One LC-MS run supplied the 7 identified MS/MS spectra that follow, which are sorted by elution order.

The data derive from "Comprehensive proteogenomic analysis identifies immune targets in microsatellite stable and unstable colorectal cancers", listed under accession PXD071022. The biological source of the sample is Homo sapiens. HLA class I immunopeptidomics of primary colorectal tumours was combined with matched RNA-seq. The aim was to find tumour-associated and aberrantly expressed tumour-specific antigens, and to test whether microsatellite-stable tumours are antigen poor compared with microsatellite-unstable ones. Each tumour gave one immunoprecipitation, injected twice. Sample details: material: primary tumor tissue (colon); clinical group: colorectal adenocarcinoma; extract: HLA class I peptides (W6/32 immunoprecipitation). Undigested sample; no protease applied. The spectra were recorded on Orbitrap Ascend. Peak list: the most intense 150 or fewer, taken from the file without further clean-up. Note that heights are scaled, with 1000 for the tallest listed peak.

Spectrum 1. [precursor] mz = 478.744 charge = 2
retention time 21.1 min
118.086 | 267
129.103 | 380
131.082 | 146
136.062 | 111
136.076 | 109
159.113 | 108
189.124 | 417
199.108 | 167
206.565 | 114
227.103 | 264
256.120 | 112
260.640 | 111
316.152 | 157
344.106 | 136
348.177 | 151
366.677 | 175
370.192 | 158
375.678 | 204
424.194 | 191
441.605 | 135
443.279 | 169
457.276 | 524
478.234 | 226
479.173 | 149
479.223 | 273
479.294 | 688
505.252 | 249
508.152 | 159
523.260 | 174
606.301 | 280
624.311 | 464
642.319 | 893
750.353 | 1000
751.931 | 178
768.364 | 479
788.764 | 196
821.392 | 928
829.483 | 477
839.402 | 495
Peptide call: AQHSVTGSAV, probability 0.99
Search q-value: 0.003 | Protein match: Phosphatidylinositol-binding clathrin assembly protein (PICALM, Q13492) | Precursor neutral mass: 955.473 Da
Explained peaks: 118.086 y1+ | 189.124 y2+ | 370.192 y8-H2O++ | 375.678 b8-H2O++ | 424.194 b4+ | 505.252 b5-H2O+ | 523.260 b5+ | 606.301 b6-H2O+ | 624.311 b6+ | 750.353 b8-H2O+ | 768.364 b8+ | 821.392 b9-H2O+ | 839.402 b9+

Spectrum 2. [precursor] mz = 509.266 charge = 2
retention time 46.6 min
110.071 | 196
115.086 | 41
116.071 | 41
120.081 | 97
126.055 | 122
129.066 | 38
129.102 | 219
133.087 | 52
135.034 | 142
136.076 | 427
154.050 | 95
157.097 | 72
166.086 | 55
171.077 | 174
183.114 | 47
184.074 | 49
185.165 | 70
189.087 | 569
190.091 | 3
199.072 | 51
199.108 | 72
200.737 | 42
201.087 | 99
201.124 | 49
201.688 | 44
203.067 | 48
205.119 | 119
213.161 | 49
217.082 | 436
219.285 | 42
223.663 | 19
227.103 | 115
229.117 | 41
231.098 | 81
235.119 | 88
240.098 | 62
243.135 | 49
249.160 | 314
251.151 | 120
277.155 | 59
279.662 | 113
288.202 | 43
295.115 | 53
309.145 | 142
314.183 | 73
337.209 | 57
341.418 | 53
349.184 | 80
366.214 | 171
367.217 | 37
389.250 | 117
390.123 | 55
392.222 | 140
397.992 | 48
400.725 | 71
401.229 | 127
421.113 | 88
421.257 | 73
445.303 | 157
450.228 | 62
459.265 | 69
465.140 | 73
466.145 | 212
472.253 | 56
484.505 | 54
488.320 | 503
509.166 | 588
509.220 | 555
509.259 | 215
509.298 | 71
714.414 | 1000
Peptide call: SESPEVTRL, probability 0.98
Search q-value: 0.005 | Protein match: Pleckstrin homology domain-containing family A member 4 (PLEKHA4, Q9H4M7) | Precursor neutral mass: 1016.517 Da
Explained peaks: 189.087 a2+ | 190.091 a2+ iso1 | 199.072 b2-H2O+ | 217.082 b2+ | 288.202 y2+ | 389.250 y3+ | 392.222 y7-H2O++ | 401.229 y7++ | 488.320 y4+ | 714.414 y6+

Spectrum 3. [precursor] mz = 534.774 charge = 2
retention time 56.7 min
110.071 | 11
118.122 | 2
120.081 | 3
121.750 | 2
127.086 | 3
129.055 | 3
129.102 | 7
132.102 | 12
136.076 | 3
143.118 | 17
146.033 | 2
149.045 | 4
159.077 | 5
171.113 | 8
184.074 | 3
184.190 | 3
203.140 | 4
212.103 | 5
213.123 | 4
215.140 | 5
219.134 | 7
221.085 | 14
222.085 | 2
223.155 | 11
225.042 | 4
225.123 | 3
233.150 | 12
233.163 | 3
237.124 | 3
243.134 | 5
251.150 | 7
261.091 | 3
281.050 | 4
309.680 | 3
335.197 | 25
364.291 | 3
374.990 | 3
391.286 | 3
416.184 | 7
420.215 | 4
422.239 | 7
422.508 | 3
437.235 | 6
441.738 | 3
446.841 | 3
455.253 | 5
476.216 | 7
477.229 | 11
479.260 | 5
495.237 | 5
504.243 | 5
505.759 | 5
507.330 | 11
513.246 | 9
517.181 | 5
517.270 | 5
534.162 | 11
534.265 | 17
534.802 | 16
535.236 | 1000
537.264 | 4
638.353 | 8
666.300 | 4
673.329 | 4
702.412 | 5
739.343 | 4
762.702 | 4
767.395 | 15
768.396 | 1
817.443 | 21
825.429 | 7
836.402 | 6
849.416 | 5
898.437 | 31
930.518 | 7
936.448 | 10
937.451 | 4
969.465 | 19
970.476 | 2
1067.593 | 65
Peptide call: VAMEKNYTL, probability 0.99
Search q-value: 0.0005 | Protein match: F-actin-uncapping protein LRRC16A (CARMIL1, Q5VZK9) | Precursor neutral mass: 1067.533 Da
Explained peaks: 132.102 y1+ | 136.076 immonium Y | 143.118 a2+ | 171.113 b2+ | 215.140 y2-H2O+ | 233.150 y2+ | 638.353 y5+ | 673.329 b6+ | 767.395 y6+ | 768.396 y6+ iso1 | 836.402 b7+ | 898.437 y7+ | 969.465 y8+ | 970.476 y8+ iso1

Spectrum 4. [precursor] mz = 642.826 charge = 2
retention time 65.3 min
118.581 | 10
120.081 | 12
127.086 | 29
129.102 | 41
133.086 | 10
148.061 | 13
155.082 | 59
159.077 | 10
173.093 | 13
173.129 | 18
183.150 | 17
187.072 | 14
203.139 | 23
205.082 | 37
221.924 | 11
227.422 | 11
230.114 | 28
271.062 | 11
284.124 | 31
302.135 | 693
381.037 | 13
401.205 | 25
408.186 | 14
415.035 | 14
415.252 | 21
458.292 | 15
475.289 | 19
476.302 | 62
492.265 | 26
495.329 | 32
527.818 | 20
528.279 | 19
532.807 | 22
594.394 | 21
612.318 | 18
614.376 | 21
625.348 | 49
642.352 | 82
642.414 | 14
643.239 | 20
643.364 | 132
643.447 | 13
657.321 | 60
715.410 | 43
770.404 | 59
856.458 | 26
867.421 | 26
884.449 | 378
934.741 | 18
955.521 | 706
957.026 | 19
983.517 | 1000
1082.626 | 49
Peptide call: RELEELNVPGE, probability 0.99
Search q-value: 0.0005 | Protein match: Beta-casein (CSN2, P02666) | Precursor neutral mass: 1283.637 Da
Explained peaks: 127.086 int. PG-CO | 148.061 y1+ | 155.082 int. PG | 187.072 y2-H2O+ | 205.082 y2+ | 284.124 y3-H2O+ | 302.135 y3+ | 401.205 y4+ | 492.265 b8++ | 528.279 b4+ | 657.321 b5+ | 770.404 b6+ | 856.458 a7+ | 867.421 b7-NH3+ | 884.449 b7+ | 955.521 a8+ | 983.517 b8+

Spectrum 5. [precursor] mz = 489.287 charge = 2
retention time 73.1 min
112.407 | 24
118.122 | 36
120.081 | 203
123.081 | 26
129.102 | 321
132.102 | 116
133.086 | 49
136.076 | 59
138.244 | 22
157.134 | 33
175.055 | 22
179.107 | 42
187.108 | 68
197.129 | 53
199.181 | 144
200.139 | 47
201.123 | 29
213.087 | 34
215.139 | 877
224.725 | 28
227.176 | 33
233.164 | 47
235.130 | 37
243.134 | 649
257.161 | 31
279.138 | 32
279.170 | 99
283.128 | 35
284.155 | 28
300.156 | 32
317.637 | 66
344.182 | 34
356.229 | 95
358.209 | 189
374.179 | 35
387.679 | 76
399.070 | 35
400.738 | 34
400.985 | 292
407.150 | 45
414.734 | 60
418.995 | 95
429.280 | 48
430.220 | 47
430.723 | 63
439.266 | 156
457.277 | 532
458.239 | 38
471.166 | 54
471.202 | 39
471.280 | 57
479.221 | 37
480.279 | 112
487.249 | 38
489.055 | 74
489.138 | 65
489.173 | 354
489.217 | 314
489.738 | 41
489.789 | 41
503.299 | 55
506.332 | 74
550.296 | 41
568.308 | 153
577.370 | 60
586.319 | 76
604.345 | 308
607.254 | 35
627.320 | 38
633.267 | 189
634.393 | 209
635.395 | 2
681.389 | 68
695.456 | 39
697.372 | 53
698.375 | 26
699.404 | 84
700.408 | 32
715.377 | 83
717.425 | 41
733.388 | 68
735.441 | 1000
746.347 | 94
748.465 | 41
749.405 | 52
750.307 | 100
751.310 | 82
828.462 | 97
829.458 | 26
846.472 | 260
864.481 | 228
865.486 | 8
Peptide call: IETGAKVFL, probability 0.99
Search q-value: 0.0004 | Protein match: KH homology domain-containing protein 4 (KHDC4, Q7Z7F0) | Precursor neutral mass: 976.559 Da
Explained peaks: 120.081 immonium F | 132.102 y1+ | 200.139 int. AK | 215.139 a2+ | 243.134 b2+ | 257.161 int. GAK | 279.170 y2+ | 344.182 b3+ | 356.229 int. GAKV | 358.209 int. TGAK | 414.734 b8-H2O++ | 480.279 prec-H2O++ | 506.332 y4+ | 577.370 y5+ | 634.393 y6+ | 635.395 y6+ iso1 | 681.389 b7-H2O+ | 699.404 b7+ | 700.408 b7+ iso1 | 717.425 y7-H2O+ | 735.441 y7+ | 828.462 b8-H2O+ | 846.472 b8+ | 864.481 y8+ | 865.486 y8+ iso1

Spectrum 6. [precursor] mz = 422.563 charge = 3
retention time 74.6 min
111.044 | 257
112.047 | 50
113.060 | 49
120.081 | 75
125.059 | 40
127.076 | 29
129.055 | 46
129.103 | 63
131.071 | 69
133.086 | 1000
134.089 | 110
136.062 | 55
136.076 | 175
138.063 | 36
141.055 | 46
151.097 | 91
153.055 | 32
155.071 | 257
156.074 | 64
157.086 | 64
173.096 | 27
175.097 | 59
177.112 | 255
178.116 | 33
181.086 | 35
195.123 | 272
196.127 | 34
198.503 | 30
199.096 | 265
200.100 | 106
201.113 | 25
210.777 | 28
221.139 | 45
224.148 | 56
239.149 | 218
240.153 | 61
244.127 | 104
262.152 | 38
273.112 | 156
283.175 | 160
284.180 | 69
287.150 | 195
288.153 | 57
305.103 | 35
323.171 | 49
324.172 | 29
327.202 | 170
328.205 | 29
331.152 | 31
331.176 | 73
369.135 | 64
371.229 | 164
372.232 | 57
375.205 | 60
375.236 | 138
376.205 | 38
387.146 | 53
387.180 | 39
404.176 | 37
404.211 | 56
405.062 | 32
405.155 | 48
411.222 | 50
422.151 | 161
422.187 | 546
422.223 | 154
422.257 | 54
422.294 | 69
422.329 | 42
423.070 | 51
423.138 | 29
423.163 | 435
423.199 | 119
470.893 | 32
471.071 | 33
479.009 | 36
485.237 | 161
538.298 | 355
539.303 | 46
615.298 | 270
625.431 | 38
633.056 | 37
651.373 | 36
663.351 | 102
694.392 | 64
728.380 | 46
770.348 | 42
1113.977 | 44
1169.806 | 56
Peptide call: KEIEDLYSRL, probability 0.90
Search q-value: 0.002 | Protein match: Serine/threonine-protein kinase WNK4 (WNK4, Q96J92) | Precursor neutral mass: 1264.667 Da
Explained peaks: 136.076 immonium Y | 177.112 b3-H2O++ | 371.229 b3+ | 372.232 b3+ iso1 | 375.236 y3+ | 538.298 y4+ | 539.303 y4+ iso1 | 615.298 b5+ | 728.380 b6+

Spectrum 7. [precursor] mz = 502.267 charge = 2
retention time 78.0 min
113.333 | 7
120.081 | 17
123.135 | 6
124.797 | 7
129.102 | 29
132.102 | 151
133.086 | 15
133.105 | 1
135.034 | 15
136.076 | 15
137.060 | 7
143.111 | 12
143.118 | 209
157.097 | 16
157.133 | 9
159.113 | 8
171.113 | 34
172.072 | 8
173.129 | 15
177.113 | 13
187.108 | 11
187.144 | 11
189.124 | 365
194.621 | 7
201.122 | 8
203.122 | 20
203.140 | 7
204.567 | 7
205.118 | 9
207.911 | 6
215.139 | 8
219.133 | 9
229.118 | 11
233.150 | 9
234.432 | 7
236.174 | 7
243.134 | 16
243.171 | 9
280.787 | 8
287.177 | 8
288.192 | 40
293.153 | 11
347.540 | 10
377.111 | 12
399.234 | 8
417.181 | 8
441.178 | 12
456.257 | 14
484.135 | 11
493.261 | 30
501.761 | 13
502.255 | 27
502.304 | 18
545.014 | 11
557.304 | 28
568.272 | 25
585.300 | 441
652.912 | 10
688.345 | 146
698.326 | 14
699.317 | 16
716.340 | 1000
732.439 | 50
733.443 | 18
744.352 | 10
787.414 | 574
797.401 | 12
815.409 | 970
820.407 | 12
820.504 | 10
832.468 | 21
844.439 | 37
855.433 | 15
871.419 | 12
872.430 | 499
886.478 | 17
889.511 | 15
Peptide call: REIGEMVGL, probability 0.99
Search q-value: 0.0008 | Protein match: Unconventional myosin-Ia (MYO1A, Q9UBC5) | Precursor neutral mass: 1002.519 Da
Explained peaks: 129.102 int. VG-CO | 132.102 y1+ | 133.105 y1+ iso1 | 157.097 int. VG | 171.113 y2-H2O+ | 189.124 y2+ | 215.139 int. EI-CO | 243.134 int. EI | 288.192 y3+ | 293.153 b5++ | 399.234 b3+ | 417.181 int. GEMV | 456.257 b4+ | 493.261 prec-H2O++ | 557.304 a5+ | 568.272 b5-NH3+ | 585.300 b5+ | 688.345 a6+ | 698.326 b6-H2O+ | 699.317 b6-NH3+ | 716.340 b6+ | 787.414 a7+ | 797.401 b7-H2O+ | 815.409 b7+ | 844.439 a8+ | 872.430 b8+